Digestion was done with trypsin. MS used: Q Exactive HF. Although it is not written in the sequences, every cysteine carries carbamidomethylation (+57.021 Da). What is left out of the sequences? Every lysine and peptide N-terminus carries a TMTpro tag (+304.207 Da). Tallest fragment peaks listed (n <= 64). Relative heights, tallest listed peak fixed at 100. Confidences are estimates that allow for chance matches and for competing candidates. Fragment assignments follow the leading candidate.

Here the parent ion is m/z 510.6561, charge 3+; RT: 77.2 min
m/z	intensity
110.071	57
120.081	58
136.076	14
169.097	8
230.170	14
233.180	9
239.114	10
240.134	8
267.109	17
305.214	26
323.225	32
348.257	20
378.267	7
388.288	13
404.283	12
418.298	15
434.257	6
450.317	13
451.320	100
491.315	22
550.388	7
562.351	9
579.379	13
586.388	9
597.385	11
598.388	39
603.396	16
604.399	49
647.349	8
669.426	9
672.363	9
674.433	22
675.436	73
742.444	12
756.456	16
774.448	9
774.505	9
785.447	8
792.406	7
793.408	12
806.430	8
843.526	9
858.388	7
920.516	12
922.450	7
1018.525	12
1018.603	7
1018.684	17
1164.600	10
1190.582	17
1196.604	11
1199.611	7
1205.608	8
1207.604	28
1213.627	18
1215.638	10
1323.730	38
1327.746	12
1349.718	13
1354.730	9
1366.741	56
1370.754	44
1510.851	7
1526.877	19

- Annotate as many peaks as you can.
  y1+ +K (451.320) | y2+ +F (598.388) | y3+ +A (669.426) | y4+ +S (756.456) | b1+ +V (404.283) | b2+ +S (491.315) | b3+ +L (604.399) | b4+ +A (675.436) | b5+ +V (774.505) | b3-H2O+ (586.388) | b6-H2O+ (843.526) | imm. F (120.081) | cleaved tag (305.214)

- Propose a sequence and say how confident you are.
  1) VSLAVSAFK: 99%

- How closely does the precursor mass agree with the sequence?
  m/z calculated: 510.6564. Resulting error: -0.6 ppm.

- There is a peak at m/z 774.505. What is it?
  m/z 774.505 corresponds to b5+, i.e. the first 5 residues (VSLAV), charge 1+.